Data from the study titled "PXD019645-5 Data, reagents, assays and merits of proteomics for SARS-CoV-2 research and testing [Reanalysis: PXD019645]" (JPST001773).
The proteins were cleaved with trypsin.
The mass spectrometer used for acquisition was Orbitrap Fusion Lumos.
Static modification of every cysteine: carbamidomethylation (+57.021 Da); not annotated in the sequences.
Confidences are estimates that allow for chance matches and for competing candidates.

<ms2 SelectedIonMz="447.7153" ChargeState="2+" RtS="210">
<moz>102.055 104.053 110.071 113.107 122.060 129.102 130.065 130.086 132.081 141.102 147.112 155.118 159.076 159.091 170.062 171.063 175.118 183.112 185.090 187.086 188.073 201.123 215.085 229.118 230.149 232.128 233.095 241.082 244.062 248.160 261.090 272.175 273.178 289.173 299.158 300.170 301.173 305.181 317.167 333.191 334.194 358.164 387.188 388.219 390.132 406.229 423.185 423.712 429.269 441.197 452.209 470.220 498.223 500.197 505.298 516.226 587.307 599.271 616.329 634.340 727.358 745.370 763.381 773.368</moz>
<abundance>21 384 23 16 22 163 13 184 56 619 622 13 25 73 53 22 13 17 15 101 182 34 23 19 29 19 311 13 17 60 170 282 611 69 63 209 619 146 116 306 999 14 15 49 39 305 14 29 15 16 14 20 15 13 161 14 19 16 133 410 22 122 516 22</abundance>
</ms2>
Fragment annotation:
mz,ion
102.055,imm E
104.053,imm M
129.102,y1-H2O
130.086,y1-NH3
147.112,y1
159.076,int TG
183.112,int VT-H2O
201.123,int VT
229.118,int EV
230.149,y2-H2O
233.095,a2
248.160,y2
261.090,b2
305.181,y3
387.188,int EVTG
388.219,y4-H2O
390.132,b3
406.229,y4
505.298,y5
616.329,y6-H2O
634.340,y6
745.370,y7-H2O
763.381,y7
Hits:
- MEEVTGTK - 0.99
Modifications: none | Molecular formula: C36H63N9O15S | Precursor error: -0.4 ppm | Bond coverage: 7 of 7 | Observed mass: 893.416 Da | Residues whose order the peaks leave open: none